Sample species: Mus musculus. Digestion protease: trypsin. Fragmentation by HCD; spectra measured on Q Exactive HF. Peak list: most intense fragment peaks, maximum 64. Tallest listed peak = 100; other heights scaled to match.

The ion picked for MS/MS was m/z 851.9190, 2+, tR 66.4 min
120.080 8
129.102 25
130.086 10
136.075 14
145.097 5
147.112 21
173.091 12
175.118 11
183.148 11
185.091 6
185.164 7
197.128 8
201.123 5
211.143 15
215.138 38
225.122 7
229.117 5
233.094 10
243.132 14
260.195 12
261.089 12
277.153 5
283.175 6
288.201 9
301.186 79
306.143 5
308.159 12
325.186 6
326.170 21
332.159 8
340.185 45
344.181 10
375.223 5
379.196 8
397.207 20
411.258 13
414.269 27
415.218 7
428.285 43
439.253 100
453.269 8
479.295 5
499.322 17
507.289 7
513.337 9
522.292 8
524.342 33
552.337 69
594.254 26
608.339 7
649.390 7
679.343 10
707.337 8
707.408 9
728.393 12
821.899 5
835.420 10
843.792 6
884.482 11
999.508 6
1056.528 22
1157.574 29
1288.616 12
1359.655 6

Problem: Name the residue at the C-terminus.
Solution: K, lysine.

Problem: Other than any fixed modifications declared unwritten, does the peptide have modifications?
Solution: No.

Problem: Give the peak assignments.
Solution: 147.112 [y1] | 260.195 [y2] | 428.285 [y4] | 499.322 [y5] | 728.393 [y7] | 884.482 [y9] | 999.508 [y10] | 1056.528 [y11] | 1157.574 [y12] | 1288.616 [y13] | 1359.655 [y14] | 243.132 [b2] | 344.181 [b3] | 415.218 [b4] | 129.102 [y1-H2O] | 130.086 [y1-NH3] | 411.258 [y4-NH3] | 225.122 [b2-H2O] | 326.170 [b3-H2O] | 397.207 [b4-H2O] | 215.138 [a2]

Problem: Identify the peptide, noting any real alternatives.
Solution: EITAMTGDGVNDAPALK
Conf.: 99%

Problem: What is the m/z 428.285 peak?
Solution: At m/z 428.285 the ion is y4, which denotes the last 4 residues (PALK), charge 1+.

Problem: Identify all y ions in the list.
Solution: y1, y2, y4, y5, y7, y9, y10, y11, y12, y13 and y14.

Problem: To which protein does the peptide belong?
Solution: Sarcoplasmic/endoplasmic reticulum calcium ATPase 1 (Atp2a1, Q8R429), residues 696 to 712; it is shared, with other genes numbering 2.